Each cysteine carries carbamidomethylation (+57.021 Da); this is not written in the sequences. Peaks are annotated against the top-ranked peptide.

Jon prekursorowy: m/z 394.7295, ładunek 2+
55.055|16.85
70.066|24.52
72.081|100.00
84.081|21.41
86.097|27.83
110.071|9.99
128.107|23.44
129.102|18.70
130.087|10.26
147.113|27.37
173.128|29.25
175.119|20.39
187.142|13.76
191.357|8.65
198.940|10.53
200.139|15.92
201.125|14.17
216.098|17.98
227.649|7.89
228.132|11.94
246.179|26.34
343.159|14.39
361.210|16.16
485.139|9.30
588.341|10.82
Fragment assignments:
m/z 147.113: y1 +K
m/z 246.179: y2 +V
m/z 361.210: y3 +D
m/z 588.341: y5 +NI
m/z 201.125: b2 +VT
m/z 129.102: y1-H2O
m/z 130.087: y1-NH3
m/z 173.128: a2
m/z 216.098: internal TN
m/z 72.081: V immonium
m/z 84.081: K-NH3 immonium
m/z 86.097: L/I immonium
Assignment: VTNIDVK
Estimated confidence: good, 95%
Modified residues: none
Monoisotopic mass: 787.4440 Da
Share of listed intensity explained: 63%
Protein match: Probable purine biosynthesis transcriptional regulator PurR (purR, P65832)
Location: 253-259
Organism: Streptococcus pneumoniae
Measured neutral mass: 787.444 Da
Order not shown by the fragments: V1-T2, N3-I4

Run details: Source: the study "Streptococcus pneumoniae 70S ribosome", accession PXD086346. Origin (species): Streptococcus pneumoniae TIGR4. The study checks for ribosomal protein bL27 and its N-terminal processing in purified 70S ribosomes of Streptococcus pneumoniae. Ribosomes from wild-type TIGR4 are compared with those from a TIGR4 mutant lacking the Prp protease, one run each. Experimental condition: strain: TIGR4; material: purified 70S ribosome; extract: in-gel trypsin digest, three gel slices. Cleaved with trypsin. Mass spectrometer used: Q Exactive HF.